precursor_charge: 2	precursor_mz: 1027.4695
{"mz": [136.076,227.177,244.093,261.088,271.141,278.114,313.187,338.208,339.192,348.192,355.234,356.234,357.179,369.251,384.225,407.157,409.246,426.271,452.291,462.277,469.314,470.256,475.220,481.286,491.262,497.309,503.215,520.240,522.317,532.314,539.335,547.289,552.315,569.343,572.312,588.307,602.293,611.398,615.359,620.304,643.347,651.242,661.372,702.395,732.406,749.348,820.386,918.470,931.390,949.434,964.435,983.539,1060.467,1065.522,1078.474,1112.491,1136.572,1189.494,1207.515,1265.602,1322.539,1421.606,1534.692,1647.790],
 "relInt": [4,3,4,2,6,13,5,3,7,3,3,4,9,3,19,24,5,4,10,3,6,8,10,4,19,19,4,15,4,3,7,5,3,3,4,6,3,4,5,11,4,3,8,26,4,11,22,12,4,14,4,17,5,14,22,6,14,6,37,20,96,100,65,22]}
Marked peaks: y4+ 491.262, y5+ 620.304, y6+ 749.348, y7+ 820.386, y8+ 949.434, y8++ 475.220, y9+ 1078.474, y10+ 1207.515, y11+ 1322.539, y12+ 1421.606, y13+ 1534.692, y14+ 1647.790, b2+ 278.114, b3+ 407.157, b4+ 520.240, y5-H2O+ 602.293, y9-H2O+ 1060.467, y10-H2O+ 1189.494, b2-NH3+ 261.088, b4-NH3+ 503.215, LL internal 227.177, NE internal 244.093, NEL internal 357.179, immonium Y 136.076
Shortlist:
1. YNELLVDEEEAEETGWK, 99%
PTMs: none
Molecular formula: C90H132N20O35
Monoisotopic mass: 2052.9164 Da
Precursor error: +3.9 ppm
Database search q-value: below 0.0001
Observed mass: 2052.924 Da

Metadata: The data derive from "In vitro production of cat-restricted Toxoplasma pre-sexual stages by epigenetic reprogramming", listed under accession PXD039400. The study covers Homo sapiens and Toxoplasma gondii RH. Protein digestion was performed with trypsin. Instrument used: Q Exactive HF.